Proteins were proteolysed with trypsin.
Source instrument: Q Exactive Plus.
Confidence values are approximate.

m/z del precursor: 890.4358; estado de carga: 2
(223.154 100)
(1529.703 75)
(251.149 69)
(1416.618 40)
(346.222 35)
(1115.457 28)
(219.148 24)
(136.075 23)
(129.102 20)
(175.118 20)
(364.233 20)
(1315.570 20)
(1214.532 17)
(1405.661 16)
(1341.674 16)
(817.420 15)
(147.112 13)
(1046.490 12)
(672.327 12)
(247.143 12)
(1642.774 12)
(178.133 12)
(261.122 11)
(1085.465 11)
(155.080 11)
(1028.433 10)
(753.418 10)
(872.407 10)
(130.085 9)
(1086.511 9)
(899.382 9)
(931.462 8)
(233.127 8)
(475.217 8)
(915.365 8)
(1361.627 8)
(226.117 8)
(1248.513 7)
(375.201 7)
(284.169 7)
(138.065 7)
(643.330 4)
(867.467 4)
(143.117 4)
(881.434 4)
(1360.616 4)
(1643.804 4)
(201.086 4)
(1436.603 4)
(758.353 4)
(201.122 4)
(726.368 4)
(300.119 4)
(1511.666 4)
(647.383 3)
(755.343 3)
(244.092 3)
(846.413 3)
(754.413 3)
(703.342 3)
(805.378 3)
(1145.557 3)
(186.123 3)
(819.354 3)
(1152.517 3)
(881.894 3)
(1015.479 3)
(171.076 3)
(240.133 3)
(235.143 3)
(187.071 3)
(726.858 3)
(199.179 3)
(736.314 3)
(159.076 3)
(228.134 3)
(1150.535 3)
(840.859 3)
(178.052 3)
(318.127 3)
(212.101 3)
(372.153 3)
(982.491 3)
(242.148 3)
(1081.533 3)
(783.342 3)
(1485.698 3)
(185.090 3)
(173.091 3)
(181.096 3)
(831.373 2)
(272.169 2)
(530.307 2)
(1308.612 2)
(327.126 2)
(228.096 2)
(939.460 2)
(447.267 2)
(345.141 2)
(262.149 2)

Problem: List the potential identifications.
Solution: HIITTVSEYC[Carbamidomethyl]LC[Carbamidomethyl]QR (prob. 0.90)

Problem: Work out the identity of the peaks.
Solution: 223.154 is a2, 1529.703 is y12, 251.149 is b2, 1416.618 is y11, 346.222 is b3-H2O, 1115.457 is y8, 136.075 is Imm-Y, 175.118 is y1, 364.233 is b3, 1315.570 is y10, 1214.532 is y9, 1642.774 is y13, 1028.433 is y7, 899.382 is y6, 201.122 is internal TV, 647.383 is b6-H2O, 736.314 is y5, 447.267 is b4-H2O

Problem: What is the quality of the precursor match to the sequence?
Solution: Theoretical m/z 890.4295; mass error +7.1 ppm.

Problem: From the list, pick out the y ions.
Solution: y1, y5, y6, y7, y8, y9, y10, y11, y12 and y13.